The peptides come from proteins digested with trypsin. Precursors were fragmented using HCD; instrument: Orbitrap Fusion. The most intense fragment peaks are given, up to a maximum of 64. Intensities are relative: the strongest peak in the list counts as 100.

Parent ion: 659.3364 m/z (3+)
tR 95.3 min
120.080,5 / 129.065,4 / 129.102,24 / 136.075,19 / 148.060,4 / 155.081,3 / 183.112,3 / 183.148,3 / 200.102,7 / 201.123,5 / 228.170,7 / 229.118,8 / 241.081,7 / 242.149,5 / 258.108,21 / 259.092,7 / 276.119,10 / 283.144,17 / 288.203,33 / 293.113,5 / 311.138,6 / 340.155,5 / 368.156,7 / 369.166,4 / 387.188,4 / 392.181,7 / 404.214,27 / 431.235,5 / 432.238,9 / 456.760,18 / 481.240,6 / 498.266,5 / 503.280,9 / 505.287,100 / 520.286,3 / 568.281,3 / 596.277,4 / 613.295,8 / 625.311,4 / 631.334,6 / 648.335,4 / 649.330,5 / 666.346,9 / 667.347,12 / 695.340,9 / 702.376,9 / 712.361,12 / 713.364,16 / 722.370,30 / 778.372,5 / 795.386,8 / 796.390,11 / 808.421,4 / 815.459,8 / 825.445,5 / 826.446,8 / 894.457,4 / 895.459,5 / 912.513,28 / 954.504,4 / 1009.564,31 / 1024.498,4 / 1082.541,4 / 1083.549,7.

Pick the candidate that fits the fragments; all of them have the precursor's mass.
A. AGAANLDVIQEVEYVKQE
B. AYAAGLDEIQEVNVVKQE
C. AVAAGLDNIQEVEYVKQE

Choice A, AGAANLDVIQEVEYVKQE.

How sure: confident
Assigned peaks: y1 (148.060), y2 (276.119), y3 (404.214), y4 (503.280), y5 (666.346), y6 (795.386), y7 (894.457), b2 (129.065), b3 (200.102), b6 (498.266), b7 (613.295), b8 (712.361), b9 (825.445), b11 (1082.541), y2-H2O (258.108), y2-NH3 (259.092), y3-NH3 (387.188), y5-H2O (648.335), b5-NH3 (368.156), b6-NH3 (481.240), b8-NH3 (695.340), b9-NH3 (808.421), internal-VEY (392.181), Imm-Y (136.075)